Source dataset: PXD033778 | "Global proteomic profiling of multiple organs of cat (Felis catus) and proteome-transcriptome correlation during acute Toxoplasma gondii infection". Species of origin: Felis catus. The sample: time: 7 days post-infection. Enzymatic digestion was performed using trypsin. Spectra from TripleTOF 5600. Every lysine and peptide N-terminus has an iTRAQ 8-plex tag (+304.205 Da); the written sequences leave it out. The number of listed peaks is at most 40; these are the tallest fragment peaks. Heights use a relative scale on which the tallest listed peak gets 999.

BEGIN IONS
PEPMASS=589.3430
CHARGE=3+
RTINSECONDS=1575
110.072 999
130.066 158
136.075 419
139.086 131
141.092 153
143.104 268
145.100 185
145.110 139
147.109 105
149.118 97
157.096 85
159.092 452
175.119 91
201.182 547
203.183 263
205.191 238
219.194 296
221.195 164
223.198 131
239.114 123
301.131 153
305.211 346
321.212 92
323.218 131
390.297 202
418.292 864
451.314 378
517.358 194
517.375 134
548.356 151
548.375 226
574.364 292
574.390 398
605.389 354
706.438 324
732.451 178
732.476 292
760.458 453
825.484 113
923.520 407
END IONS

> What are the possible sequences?
IVGWYHTGPK (confident)

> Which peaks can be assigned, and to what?
110.072	imm H
418.292	b1+
760.458	b4+
159.092	imm W
136.075	imm Y
923.520	b5+
574.390	b3+
451.314	y1+
605.389	y3+
305.211	whole tag
706.438	y4+
548.375	y2+
390.297	a1+
517.358	b2+
825.484	y5-H2O+
157.096	internal-VG